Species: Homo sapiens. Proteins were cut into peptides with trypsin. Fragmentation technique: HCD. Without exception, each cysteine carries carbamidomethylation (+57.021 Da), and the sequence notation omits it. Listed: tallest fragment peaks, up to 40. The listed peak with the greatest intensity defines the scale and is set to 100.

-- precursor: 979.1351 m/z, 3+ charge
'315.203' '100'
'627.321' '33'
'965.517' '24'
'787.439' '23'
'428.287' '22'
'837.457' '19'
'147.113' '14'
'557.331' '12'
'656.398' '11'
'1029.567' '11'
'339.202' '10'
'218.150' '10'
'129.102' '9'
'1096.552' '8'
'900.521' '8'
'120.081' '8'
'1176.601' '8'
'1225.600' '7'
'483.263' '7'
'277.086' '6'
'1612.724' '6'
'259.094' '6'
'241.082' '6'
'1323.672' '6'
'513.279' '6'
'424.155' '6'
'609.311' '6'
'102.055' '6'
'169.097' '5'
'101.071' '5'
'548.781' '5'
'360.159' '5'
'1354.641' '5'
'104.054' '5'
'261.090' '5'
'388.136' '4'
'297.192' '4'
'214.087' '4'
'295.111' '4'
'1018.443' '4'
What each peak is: 147.113 is y1, 218.150 is y2, 315.203 is y3, 428.287 is y4, 557.331 is y5, 656.398 is y6, 787.439 is y7, 900.521 is y8, 1029.567 is y9, 1176.601 is y10, 1323.672 is y11, 513.279 is b4, 627.321 is b5, 837.457 is b7, 965.517 is b8, 483.263 is b8++, 1096.552 is b9, 548.781 is b9++, 1225.600 is b10, 1354.641 is b11, 1612.724 is b13, 1018.443 is b16++, 129.102 is y1-H2O, 297.192 is y3-H2O, 609.311 is b5-H2O, 102.055 is a1, 169.097 is internal-PA, 241.082 is internal-EE-H2O, 259.094 is internal-EE, 261.090 is internal-ME, 277.086 is internal-M[+15.9949]E, 295.111 is internal-FM[+15.9949], 339.202 is internal-PLQ, 360.159 is internal-MVE, 388.136 is internal-EEE, 424.155 is internal-EFM[+15.9949], 101.071 is Q immonium, 104.054 is M immonium, 120.081 is F immonium
Putative peptide: ENRINPLQMEEEEFM[+15.9949]EIMVEIPAK, 99%
Modifications: oxidation on M15
Monoisotopic mass: 2934.3813 Da
Error: +0.7 ppm
Bond coverage: 18 of 23